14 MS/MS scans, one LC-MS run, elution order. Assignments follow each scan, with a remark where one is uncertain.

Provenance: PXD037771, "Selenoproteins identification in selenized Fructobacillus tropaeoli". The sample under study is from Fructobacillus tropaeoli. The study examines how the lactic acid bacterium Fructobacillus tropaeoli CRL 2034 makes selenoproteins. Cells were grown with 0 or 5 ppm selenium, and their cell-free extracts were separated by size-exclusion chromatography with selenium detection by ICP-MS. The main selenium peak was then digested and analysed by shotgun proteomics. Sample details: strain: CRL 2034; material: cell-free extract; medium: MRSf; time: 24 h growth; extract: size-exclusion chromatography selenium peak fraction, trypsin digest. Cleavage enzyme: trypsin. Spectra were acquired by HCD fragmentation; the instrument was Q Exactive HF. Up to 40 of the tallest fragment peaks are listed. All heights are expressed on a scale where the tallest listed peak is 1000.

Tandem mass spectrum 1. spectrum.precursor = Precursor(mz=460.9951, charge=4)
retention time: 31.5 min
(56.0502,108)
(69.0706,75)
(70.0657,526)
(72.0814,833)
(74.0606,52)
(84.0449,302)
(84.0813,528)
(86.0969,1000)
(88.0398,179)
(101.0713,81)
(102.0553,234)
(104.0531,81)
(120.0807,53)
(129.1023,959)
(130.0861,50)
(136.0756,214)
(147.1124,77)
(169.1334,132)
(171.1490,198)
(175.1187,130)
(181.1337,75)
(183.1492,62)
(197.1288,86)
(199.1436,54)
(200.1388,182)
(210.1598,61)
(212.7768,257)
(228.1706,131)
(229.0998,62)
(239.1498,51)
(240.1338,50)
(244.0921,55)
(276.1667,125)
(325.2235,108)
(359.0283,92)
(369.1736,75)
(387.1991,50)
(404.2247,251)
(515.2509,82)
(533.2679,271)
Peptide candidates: {"KVPVGDDQKPMIEQTR": "90%"}
Annotation: 70.0657 imm P | 72.0814 imm V | 74.0606 imm T | 84.0449 imm E-H2O | 84.0813 imm K-NH3 | 86.0969 imm L/I | 88.0398 imm D | 101.0713 imm Q | 102.0553 imm E | 104.0531 imm M | 169.1334 int. VP-CO | 175.1187 y1 | 197.1288 int. VP | 210.1598 b2-H2O | 228.1706 b2 | 229.0998 int. PM | 244.0921 int. DQ | 276.1667 y2 | 325.2235 b3 | 387.1991 y3-NH3 | 404.2247 y3 | 533.2679 y4

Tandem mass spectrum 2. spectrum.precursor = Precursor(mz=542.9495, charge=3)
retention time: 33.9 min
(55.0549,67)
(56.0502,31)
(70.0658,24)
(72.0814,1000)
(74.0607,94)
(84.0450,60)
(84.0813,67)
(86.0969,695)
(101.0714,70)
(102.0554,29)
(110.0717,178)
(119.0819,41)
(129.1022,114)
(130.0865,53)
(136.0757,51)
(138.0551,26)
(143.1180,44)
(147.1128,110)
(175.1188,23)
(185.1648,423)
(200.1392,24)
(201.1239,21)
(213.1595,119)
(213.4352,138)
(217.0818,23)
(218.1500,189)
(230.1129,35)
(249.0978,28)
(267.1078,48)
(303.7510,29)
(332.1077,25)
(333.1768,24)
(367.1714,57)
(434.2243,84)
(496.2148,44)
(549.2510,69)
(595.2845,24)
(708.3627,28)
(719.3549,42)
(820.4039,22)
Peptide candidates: {"VLTQHEVTGIDTDAK": "99%"}
Annotation: 72.0814 imm V | 74.0607 y1^2 | 84.0450 imm E-H2O | 84.0813 imm K-NH3 | 86.0969 imm L/I | 101.0714 imm Q | 102.0554 imm E | 110.0717 imm H | 129.1022 y1-H2O | 130.0865 y1-NH3 | 147.1128 y1 | 185.1648 a2 | 200.1392 y2-H2O | 201.1239 y2-NH3 | 213.1595 b2 | 217.0818 int. DT | 218.1500 y2 | 230.1129 int. TQ | 249.0978 int. HE-H2O | 267.1078 int. HE | 332.1077 int. DTD | 333.1768 y3 | 367.1714 int. TQH | 434.2243 y4 | 496.2148 int. TQHE | 549.2510 y5 | 708.3627 b6 | 719.3549 y7 | 820.4039 y8

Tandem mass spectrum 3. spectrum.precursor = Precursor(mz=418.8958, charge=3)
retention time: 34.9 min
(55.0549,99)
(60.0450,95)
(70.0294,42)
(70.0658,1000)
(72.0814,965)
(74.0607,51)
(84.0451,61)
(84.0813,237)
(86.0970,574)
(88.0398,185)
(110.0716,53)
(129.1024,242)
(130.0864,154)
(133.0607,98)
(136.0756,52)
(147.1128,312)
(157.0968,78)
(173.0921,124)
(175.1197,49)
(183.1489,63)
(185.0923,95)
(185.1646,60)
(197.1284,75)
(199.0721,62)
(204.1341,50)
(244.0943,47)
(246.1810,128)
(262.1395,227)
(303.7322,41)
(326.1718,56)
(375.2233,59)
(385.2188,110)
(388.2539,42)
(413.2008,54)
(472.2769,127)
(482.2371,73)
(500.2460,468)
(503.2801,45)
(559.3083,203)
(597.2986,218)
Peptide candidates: {"RIDDPVSPIDK": "99%"}
Annotation: 60.0450 imm S | 70.0658 imm P | 72.0814 imm V | 74.0607 y1^2 | 84.0813 imm K-NH3 | 86.0970 imm L/I | 88.0398 imm D | 129.1024 y1-H2O | 130.0864 y1-NH3 | 147.1128 y1 | 157.0968 int. SP-CO | 185.0923 int. SP | 197.1284 int. PV | 262.1395 y2 | 326.1718 int. PID | 375.2233 y3 | 385.2188 b3 | 413.2008 int. SPID | 472.2769 y4 | 482.2371 b4-H2O | 500.2460 b4 | 559.3083 y5 | 597.2986 b5

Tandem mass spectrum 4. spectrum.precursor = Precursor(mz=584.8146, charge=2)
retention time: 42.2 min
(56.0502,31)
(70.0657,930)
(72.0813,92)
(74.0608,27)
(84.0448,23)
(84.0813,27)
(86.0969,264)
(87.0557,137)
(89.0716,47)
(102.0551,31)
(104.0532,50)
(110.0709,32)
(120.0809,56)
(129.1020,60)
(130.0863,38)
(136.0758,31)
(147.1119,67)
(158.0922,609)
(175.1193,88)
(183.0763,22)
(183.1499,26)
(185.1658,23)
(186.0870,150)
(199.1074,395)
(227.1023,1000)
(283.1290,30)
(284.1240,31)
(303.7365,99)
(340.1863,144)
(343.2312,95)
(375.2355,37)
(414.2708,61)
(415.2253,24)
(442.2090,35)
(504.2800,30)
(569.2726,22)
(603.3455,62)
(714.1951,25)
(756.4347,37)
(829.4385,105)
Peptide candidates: {"PELPEVETVR": "99%"}
Annotation: 70.0657 imm P | 72.0813 imm V | 74.0608 imm T | 84.0448 imm E-H2O | 86.0969 imm L/I | 102.0551 imm E | 158.0922 y1-NH3 | 175.1193 y1 | 199.1074 a2 | 227.1023 b2 | 340.1863 b3 | 375.2355 y3 | 415.2253 y7^2 | 504.2800 y4 | 603.3455 y5 | 829.4385 y7

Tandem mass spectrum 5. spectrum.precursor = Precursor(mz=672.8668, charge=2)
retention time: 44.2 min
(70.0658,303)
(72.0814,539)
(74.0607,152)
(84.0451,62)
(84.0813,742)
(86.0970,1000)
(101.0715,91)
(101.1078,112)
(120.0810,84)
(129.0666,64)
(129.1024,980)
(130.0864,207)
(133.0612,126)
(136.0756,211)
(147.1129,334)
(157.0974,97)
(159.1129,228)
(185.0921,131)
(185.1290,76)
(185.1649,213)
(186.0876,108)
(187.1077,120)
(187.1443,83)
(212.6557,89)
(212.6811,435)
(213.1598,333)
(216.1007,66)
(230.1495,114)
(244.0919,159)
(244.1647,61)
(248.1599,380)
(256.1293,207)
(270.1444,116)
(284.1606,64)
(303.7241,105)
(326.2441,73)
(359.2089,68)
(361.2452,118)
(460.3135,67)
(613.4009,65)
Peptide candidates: {"KFM(ox)AEVYVLTK": "90%"}
Annotation: 72.0814 imm V | 74.0607 imm T | 84.0451 imm E-H2O | 84.0813 imm K-NH3 | 86.0970 imm L/I | 101.1078 a1 | 120.0810 imm F | 129.1024 y1-H2O | 130.0864 y1-NH3 | 136.0756 imm Y | 147.1129 y1 | 230.1495 y2-H2O | 248.1599 y2 | 359.2089 b3-CH4SO | 361.2452 y3 | 460.3135 y4

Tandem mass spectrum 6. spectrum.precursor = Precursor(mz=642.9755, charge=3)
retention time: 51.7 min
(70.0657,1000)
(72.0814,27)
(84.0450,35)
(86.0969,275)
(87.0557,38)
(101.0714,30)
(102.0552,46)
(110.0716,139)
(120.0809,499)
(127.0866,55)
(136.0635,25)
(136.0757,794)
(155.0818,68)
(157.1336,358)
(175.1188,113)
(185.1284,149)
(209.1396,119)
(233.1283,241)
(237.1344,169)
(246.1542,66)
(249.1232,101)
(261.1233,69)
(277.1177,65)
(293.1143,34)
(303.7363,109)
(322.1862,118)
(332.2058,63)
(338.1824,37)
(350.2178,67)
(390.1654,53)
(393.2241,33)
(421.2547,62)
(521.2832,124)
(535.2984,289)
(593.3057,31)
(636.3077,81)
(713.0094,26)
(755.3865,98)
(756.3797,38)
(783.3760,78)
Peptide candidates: {"HVIANYGPYEFDQFAR": "99%"}
Annotation: 70.0657 imm P | 72.0814 imm V | 84.0450 imm E-H2O | 86.0969 imm L/I | 87.0557 imm N | 101.0714 imm Q | 102.0552 imm E | 110.0716 imm H | 120.0809 imm F | 127.0866 int. GP-CO | 136.0757 imm Y | 155.0818 int. GP | 157.1336 int. IA-CO | 175.1188 y1 | 185.1284 int. IA | 209.1396 a2 | 233.1283 int. PY-CO | 237.1344 b2 | 246.1542 y2 | 249.1232 int. EF-CO | 261.1233 int. PY | 277.1177 int. EF | 293.1143 int. YE | 332.2058 b3-H2O | 350.2178 b3 | 390.1654 int. PYE | 393.2241 y3 | 421.2547 b4 | 521.2832 y4 | 535.2984 b5 | 636.3077 y5 | 755.3865 b7 | 783.3760 y6

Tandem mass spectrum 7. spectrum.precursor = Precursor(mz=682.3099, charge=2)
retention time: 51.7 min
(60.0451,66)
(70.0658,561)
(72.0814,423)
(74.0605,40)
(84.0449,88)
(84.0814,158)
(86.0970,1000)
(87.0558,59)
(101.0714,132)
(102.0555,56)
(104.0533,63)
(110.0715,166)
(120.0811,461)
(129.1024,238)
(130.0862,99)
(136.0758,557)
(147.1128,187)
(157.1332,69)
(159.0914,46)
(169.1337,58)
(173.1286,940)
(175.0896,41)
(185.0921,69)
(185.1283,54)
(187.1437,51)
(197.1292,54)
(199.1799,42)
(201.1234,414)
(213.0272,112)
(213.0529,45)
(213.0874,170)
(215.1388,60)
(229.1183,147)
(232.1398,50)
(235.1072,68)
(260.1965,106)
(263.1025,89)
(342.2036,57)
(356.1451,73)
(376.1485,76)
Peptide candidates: {"SIFDYTM(ox)DDIK": "90%"}
Annotation: 60.0451 a1 | 74.0605 imm T | 84.0814 imm K-NH3 | 86.0970 imm L/I | 104.0533 imm M | 120.0811 imm F | 129.1024 y1-H2O | 130.0862 y1-NH3 | 136.0758 imm Y | 147.1128 y1 | 173.1286 a2 | 201.1234 b2 | 229.1183 int. DI | 235.1072 int. FD-CO | 260.1965 y2 | 263.1025 int. FD

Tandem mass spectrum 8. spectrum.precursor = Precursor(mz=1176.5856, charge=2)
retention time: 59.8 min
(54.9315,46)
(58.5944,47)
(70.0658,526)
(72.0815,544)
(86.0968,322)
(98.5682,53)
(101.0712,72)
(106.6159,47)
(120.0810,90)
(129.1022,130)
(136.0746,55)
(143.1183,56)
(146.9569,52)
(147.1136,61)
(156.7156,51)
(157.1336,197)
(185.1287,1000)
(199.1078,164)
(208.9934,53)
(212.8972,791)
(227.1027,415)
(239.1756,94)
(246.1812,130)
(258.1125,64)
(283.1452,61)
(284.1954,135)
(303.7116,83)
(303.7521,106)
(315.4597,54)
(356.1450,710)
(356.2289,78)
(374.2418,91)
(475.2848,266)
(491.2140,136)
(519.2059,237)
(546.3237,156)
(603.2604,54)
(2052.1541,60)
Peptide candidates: {"IAVPEEYFQEGISDEVATQVK": "90%"}
Annotation: 70.0658 imm P | 72.0815 imm V | 86.0968 imm L/I | 101.0712 imm Q | 120.0810 imm F | 129.1022 y1-H2O | 136.0746 imm Y | 147.1136 y1 | 157.1336 a2 | 185.1287 b2 | 199.1078 int. PE-CO | 227.1027 int. PE | 246.1812 y2 | 284.1954 b3 | 356.1450 int. PEE | 356.2289 y3-H2O | 374.2418 y3 | 475.2848 y4 | 519.2059 int. PEEY | 546.3237 y5

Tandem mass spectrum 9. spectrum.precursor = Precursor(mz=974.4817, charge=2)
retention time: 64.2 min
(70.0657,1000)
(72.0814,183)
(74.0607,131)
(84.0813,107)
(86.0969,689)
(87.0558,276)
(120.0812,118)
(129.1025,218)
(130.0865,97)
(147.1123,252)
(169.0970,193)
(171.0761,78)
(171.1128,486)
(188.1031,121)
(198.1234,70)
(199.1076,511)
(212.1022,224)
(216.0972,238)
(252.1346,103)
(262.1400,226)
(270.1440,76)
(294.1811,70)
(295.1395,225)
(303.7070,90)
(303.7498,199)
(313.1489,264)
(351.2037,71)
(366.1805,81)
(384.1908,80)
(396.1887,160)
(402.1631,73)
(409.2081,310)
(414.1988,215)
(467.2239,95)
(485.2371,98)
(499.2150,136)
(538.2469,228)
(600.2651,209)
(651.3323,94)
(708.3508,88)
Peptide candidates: {"TPNTADLGLEDLGIEFDK": "99%"}
Annotation: 70.0657 imm P | 74.0607 a1 | 84.0813 imm K-NH3 | 86.0969 imm L/I | 87.0558 imm N | 120.0812 imm F | 129.1025 y1-H2O | 130.0865 y1-NH3 | 147.1123 y1 | 171.1128 a2 | 188.1031 int. NT-CO | 199.1076 b2 | 212.1022 int. PN | 216.0972 int. NT | 262.1400 y2 | 295.1395 b3-H2O | 313.1489 b3 | 396.1887 b4-H2O | 402.1631 int. NTAD | 409.2081 y3 | 414.1988 b4 | 467.2239 b5-H2O | 485.2371 b5 | 499.2150 int. PNTAD | 538.2469 y4 | 600.2651 b6 | 651.3323 y5 | 708.3508 y6

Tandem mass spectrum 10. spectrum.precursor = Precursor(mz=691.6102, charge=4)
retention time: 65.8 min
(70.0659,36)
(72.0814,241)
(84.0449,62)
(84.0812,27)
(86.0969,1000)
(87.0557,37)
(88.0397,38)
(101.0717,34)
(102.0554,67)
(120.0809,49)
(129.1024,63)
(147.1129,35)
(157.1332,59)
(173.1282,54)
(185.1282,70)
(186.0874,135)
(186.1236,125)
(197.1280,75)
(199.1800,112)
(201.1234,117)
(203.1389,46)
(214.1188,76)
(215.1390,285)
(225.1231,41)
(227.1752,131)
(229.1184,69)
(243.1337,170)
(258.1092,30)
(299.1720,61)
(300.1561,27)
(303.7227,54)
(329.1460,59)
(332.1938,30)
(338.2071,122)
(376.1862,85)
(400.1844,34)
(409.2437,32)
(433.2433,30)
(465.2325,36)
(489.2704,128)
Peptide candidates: {"ELLANVDLAGEADALKHELQEATGQK": "60%"}
Annotation: 72.0814 imm V | 84.0449 imm E-H2O | 84.0812 imm K-NH3 | 86.0969 imm L/I | 87.0557 imm N | 88.0397 imm D | 101.0717 imm Q | 102.0554 a1 | 129.1024 y1-H2O | 147.1129 y1 | 157.1332 int. LA-CO | 185.1282 int. LA | 186.0874 int. AN | 186.1236 int. NV-CO | 199.1800 int. LL-CO | 201.1234 int. DL-CO | 214.1188 int. NV | 215.1390 a2 | 225.1231 b2-H2O | 227.1752 int. LL | 229.1184 int. DL | 243.1337 b2 | 258.1092 int. QE | 299.1720 int. LAN | 300.1561 int. DLA | 329.1460 int. NVD | 332.1938 y3 | 338.2071 b3-H2O | 400.1844 int. ANVD | 409.2437 b4-H2O | 433.2433 y4

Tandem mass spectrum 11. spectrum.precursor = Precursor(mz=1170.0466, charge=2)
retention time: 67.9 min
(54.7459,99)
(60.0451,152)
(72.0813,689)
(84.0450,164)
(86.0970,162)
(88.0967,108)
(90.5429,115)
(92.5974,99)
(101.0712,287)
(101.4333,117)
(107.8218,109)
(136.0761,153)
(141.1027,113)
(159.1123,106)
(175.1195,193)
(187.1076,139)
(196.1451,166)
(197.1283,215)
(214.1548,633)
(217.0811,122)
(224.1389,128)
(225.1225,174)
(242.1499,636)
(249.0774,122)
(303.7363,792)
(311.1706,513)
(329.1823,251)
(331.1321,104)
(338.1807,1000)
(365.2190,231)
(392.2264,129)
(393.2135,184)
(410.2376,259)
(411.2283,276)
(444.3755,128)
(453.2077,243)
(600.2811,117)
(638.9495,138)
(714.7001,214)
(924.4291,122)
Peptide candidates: {"QLSVSEYEDVFNSQLFDYR": "90%"}
Annotation: 60.0451 imm S | 72.0813 imm V | 84.0450 imm E-H2O | 86.0970 imm L/I | 101.0712 a1 | 136.0761 imm Y | 159.1123 int. SV-CO | 175.1195 y1 | 187.1076 int. SV | 214.1548 a2 | 217.0811 int. SE | 224.1389 b2-H2O | 225.1225 b2-NH3 | 242.1499 b2 | 311.1706 b3-H2O | 329.1823 b3 | 338.1807 y2 | 410.2376 b4-H2O | 411.2283 b4-NH3 | 453.2077 y3 | 600.2811 y4

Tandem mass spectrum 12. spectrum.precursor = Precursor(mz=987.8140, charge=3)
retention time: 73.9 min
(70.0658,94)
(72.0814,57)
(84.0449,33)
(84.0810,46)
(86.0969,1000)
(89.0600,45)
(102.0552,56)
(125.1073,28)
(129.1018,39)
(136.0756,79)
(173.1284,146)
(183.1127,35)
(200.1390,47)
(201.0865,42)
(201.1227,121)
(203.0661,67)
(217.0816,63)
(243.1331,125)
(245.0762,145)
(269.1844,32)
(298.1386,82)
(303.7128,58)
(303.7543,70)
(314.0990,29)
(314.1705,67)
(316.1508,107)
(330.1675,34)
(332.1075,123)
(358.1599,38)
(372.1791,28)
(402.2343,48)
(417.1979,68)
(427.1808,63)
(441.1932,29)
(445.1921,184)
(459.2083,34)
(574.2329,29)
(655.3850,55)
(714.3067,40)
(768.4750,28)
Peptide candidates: {"LSDELESEIEALLDGDGYEDLPRPSAK": "60%"}
Annotation: 70.0658 imm P | 84.0449 imm E-H2O | 84.0810 imm K-NH3 | 86.0969 imm L/I | 102.0552 imm E | 129.1018 y1-H2O | 136.0756 imm Y | 173.1284 a2 | 183.1127 b2-H2O | 200.1390 y2-H2O | 201.0865 int. EA | 201.1227 b2 | 203.0661 int. SD | 217.0816 int. ES | 243.1331 int. EL | 245.0762 int. DE | 298.1386 b3-H2O | 314.0990 int. SDE-H2O | 314.1705 int. IEA | 316.1508 b3 | 330.1675 int. LES | 332.1075 int. SDE | 358.1599 int. DEL | 372.1791 int. ELE | 402.2343 y4 | 417.1979 a4 | 427.1808 b4-H2O | 445.1921 b4 | 459.2083 int. ELES | 655.3850 y6 | 768.4750 y7

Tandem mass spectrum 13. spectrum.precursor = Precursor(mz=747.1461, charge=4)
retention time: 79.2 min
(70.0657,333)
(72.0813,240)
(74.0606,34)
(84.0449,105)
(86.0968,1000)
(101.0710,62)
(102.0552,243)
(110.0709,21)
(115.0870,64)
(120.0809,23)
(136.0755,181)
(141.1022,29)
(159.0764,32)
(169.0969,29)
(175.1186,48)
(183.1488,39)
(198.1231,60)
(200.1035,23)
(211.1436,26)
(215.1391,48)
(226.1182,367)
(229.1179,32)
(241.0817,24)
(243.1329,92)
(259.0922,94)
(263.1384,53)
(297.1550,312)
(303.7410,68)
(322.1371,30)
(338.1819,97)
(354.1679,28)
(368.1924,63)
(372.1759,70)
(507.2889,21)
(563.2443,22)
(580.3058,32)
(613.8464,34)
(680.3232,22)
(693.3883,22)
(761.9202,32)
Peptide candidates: {"TGYSTAVEVLEELAPQAPIVSHILEYR": "90%"}
Annotation: 70.0657 imm P | 72.0813 imm V | 74.0606 a1 | 84.0449 imm E-H2O | 86.0968 imm L/I | 101.0710 imm Q | 102.0552 imm E | 110.0709 imm H | 136.0755 imm Y | 141.1022 int. AP-CO | 159.0764 b2 | 169.0969 int. AP | 175.1186 y1 | 183.1488 int. PI-CO | 198.1231 int. PQ-CO | 200.1035 int. QA | 211.1436 int. PI | 215.1391 int. LE-CO | 226.1182 int. PQ | 229.1179 int. VE | 241.0817 int. EE-H2O | 243.1329 int. LE | 259.0922 int. EE | 297.1550 int. APQ | 322.1371 b3 | 338.1819 y2 | 354.1679 int. LEE-H2O | 368.1924 int. APQA | 372.1759 int. LEE | 507.2889 int. PQAPI | 563.2443 b6-H2O | 580.3058 y4 | 613.8464 y10^2 | 680.3232 b7 | 693.3883 y5 | 761.9202 y13^2

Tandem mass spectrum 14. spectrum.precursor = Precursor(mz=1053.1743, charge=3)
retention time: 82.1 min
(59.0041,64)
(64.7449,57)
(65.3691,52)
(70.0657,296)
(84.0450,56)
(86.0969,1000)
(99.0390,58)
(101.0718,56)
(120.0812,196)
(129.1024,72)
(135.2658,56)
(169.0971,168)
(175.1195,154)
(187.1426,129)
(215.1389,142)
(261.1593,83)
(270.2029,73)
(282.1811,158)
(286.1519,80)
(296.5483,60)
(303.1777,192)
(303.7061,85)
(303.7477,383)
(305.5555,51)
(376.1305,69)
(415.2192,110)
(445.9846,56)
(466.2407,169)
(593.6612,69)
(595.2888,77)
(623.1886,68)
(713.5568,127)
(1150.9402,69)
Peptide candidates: {"LTATDNPYGPSAPALLAFLFDEEEEYQR": "60%"}
Annotation: 70.0657 imm P | 84.0450 imm E-H2O | 86.0969 imm L/I | 101.0718 imm Q | 120.0812 imm F | 169.0971 int. AP | 175.1195 y1 | 187.1426 a2 | 215.1389 b2 | 261.1593 int. FL | 282.1811 int. PAL | 286.1519 y2-NH3 | 303.1777 y2 | 466.2407 y3 | 595.2888 y4